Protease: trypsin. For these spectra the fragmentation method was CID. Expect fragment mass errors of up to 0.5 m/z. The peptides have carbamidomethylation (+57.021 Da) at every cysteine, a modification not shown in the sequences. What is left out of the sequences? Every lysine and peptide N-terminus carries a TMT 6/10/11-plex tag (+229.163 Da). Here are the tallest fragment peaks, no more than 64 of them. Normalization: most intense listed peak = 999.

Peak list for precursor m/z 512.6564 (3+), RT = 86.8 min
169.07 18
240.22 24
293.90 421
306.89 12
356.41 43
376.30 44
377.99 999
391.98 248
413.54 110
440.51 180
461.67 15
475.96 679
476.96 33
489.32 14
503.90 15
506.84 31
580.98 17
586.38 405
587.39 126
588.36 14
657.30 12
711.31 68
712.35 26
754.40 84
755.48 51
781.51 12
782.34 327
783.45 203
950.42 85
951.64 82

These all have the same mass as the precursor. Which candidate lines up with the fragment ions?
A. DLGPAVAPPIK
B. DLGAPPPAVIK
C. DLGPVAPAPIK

Option C: DLGPVAPAPIK.

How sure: almost certain
Fragment ions: y1 (376.30), y3 (586.38), y3++ (293.90), y5 (754.40), y5++ (377.99), y6++ (413.54), b5 (711.31), b5++ (356.41), b6 (782.34), b6++ (391.98), b7++ (440.51), b8 (950.42), b8++ (475.96), precursor-H2O+++ (506.84), y3 isotope (587.39), b5 isotope (712.35), y5 isotope (755.48), b6 isotope (783.45)